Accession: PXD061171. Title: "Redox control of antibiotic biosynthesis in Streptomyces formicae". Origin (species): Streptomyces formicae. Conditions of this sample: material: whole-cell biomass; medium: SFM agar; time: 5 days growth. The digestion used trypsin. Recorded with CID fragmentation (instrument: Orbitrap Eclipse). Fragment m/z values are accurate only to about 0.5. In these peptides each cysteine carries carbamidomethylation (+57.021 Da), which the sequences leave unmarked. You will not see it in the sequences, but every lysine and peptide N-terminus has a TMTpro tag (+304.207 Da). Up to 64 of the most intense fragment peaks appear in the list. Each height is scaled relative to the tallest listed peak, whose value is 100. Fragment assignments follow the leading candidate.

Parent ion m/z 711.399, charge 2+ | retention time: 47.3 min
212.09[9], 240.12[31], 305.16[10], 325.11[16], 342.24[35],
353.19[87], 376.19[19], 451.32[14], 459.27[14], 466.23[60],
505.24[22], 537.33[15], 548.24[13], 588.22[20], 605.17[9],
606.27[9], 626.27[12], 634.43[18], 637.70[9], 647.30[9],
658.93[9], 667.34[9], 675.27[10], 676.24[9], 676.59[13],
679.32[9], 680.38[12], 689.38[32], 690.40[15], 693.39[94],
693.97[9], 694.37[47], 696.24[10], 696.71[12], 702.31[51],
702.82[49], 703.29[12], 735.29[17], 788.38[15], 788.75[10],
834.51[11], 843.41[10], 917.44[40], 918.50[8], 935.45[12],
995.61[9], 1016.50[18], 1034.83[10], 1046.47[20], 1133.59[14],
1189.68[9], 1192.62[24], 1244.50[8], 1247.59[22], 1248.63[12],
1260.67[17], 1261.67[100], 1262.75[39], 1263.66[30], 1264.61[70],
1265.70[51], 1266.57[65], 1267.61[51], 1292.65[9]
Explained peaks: y5 588.22, y7 +TV 788.38, y8 +E 917.44, y8²⁺ 459.27, y9 +E 1046.47, b1 +A 376.19, b2 +E 505.24, b3 +E 634.43, b4 +T 735.29, b5 +V 834.51, b6 +T 935.45, b8 +VV 1133.59, b9 +N 1247.59, b7-H2O 1016.50, precursor-H2O²⁺ 702.31, y8 13C 918.50, b9 13C 1248.63
Rank 1: AEETVTVVNR - 0.99
Calculated mass: 1420.7846 Da
Share of listed intensity explained: 22%
Bond coverage: 8 of 9
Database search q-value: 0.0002
From protein: Putative septum site-determining protein (KY5_5138, A0A291QF65)
Taxon: Streptomyces formicae
Neutral mass: 1420.783 Da
Residues whose order the peaks leave open: none